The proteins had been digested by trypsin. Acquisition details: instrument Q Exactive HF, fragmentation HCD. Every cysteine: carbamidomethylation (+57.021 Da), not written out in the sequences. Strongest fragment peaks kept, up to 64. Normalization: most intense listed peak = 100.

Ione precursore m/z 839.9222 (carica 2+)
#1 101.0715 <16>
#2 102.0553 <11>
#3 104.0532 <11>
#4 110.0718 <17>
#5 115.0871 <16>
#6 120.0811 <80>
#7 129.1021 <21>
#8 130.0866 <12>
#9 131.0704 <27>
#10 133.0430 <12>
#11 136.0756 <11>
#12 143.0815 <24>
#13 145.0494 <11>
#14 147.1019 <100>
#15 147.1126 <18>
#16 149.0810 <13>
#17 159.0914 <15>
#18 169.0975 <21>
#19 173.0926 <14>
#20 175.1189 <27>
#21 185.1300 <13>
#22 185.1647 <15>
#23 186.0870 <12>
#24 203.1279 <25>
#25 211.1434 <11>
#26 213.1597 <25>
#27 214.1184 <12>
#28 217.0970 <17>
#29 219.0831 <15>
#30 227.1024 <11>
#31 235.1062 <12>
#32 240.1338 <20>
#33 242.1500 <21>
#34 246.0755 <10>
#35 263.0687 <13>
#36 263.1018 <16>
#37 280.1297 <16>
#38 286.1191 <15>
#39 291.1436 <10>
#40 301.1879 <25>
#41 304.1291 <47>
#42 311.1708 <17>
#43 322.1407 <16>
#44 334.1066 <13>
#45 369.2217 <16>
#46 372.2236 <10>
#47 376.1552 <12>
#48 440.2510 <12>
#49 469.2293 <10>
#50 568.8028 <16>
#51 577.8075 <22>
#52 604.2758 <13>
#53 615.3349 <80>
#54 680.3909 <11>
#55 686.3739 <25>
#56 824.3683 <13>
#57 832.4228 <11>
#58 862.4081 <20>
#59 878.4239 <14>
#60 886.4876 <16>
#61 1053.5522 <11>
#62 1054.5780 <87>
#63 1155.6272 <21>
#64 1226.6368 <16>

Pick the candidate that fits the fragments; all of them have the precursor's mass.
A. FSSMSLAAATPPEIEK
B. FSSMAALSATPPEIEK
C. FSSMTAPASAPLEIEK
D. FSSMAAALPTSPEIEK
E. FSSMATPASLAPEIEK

Candidate E.

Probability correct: 0.99
Ions assigned:
102.0553 → immonium E
104.0532 → immonium M
120.0811 → immonium F
129.1021 → y1-H2O
130.0866 → y1-NH3
147.1126 → y1
217.0970 → b2-H2O
235.1062 → b2
304.1291 → b3-H2O
322.1407 → b3
440.2510 → PASLA internal
469.2293 → PEIE internal
615.3349 → y5
686.3739 → y6
886.4876 → y8
1054.5780 → y10
1155.6272 → y11